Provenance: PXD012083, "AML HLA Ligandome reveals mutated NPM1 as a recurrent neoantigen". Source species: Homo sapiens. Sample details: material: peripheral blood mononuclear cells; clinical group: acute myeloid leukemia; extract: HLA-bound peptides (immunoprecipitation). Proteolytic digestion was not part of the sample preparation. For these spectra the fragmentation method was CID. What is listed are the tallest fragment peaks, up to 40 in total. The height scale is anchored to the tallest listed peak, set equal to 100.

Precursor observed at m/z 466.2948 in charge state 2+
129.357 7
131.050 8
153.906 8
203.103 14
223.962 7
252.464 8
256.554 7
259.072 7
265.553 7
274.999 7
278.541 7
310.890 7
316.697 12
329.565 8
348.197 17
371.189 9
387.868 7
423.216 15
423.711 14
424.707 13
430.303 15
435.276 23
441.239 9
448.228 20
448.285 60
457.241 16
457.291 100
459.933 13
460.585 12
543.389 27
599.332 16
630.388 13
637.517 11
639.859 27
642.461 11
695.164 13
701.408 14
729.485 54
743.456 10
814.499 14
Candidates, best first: {"TTSVIKIAV": "99%"}
Modifications: none
Precursor error: +0.1 ppm
Matched intensity: 40%
Backbone bonds with an ion: 7 of 8
Protein match: 116 kDa U5 small nuclear ribonucleoprotein component (EFTUD2, Q15029)
Organism: Homo sapiens
Precursor neutral mass: 930.575 Da
Annotation: b2 203.103, b4-H2O 371.189, y4 430.303, parent-H2O^2+ 457.291, y5 543.389, b6 630.388, y6 642.461, y7 729.485, b7 743.456, b8 814.499